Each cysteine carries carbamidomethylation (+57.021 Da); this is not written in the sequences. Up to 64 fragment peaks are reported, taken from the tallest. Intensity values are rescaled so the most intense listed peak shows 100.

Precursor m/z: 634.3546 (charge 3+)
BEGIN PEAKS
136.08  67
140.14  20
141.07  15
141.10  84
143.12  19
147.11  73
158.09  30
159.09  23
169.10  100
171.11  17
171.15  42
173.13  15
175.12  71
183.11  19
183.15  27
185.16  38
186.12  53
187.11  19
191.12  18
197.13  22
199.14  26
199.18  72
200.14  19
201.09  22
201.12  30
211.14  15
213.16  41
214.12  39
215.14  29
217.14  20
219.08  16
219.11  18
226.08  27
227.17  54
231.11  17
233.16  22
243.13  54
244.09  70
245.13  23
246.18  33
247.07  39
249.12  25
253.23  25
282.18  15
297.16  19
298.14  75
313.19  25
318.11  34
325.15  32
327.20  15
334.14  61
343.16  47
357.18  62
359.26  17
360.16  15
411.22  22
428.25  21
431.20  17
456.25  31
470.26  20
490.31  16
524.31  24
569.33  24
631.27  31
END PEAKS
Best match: ILENVVLPAEFADMLVK [90%]
Theoretical neutral mass: 1900.0380 Da
Precursor error: +2.1 ppm
Explained intensity: 15%
Backbone bonds with an ion: 7 of 16
Measured neutral mass: 1900.042 Da
Residues the ladder does not order: E3-N4, V6-D13
Peaks accounted for: y(1) (147.11); a(2) (199.18); b(2) (227.17); y(2) (246.18); b(5) (569.33); b(4) (470.26); y(3) (359.26); y(4) (490.31)

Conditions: Protease used: trypsin. The fragmentation method was HCD.